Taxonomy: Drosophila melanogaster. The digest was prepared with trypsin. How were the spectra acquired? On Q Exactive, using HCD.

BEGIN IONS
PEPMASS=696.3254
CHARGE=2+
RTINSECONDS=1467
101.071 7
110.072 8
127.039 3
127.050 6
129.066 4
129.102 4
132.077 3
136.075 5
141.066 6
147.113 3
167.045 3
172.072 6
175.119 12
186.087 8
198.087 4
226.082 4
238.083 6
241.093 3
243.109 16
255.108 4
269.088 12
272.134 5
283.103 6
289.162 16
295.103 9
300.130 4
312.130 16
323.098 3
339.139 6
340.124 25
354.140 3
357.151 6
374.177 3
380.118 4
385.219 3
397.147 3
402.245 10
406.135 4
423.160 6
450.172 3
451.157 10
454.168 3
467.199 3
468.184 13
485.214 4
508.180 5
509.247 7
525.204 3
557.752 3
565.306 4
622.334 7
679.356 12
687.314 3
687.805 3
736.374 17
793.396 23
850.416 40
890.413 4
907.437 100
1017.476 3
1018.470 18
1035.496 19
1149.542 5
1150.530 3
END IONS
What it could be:
1. GGAGNQGGGGGGYINR | 0.99
Modifications: none | Bonds covered: 13 of 15 | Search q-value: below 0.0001 | Source protein: Caprin homolog (Capr, Q9I7D3) | Protein positions: 931-946 | Taxon: Drosophila melanogaster | Neutral mass: 1390.636 Da
Peak assignments: 101.07: immonium Q | 129.07: internal GA | 136.08: immonium Y | 172.07: internal GN | 175.12: y1 | 186.09: b3 | 243.11: b4 | 272.13: y2-NH3 | 289.16: y2 | 300.13: internal GNQ | 339.14: b5-H2O | 340.12: b5-NH3 | 357.15: b5 | 385.22: y3-NH3 | 402.25: y3 | 467.20: b6-H2O | 468.18: b6-NH3 | 485.21: b6 | 525.20: b7-NH3 | 565.31: y4 | 622.33: y5 | 679.36: y6 | 687.31: p-H2O^2+ | 687.81: p-NH3^2+ | 736.37: y7 | 793.40: y8 | 850.42: y9 | 890.41: y10-NH3 | 907.44: y10 | 1018.47: y11-NH3 | 1035.50: y11 | 1149.54: y12